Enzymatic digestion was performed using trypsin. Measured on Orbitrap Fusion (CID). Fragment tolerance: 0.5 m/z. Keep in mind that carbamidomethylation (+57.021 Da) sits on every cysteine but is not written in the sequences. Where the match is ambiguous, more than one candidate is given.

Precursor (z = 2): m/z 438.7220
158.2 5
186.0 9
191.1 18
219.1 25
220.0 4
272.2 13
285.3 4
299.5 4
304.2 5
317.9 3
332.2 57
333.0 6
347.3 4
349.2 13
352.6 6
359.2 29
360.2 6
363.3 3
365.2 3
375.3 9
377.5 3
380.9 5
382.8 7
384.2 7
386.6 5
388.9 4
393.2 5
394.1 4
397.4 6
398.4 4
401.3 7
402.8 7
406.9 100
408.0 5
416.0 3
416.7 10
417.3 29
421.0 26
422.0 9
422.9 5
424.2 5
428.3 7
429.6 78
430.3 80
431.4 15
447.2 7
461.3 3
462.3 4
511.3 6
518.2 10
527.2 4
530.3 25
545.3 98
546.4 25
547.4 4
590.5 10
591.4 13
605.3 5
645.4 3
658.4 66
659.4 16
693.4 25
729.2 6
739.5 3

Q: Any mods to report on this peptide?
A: Yes - oxidation on M1.

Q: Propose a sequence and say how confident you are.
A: M[+15.9949]ALDASPR
How sure: 99%

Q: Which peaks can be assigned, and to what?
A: 158.2: y1-NH3+ | 191.1: a2+ | 219.1: b2+ | 272.2: y2+ | 304.2: a3+ | 332.2: b3+ | 359.2: y3+ | 360.2: y3+ M+1 | 429.6: precursor-H2O++ | 447.2: b4+ | 518.2: b5+ | 527.2: y5-H2O+ | 545.3: y5+ | 546.4: y5+ M+1 | 605.3: b6+ | 658.4: y6+ | 659.4: y6+ M+1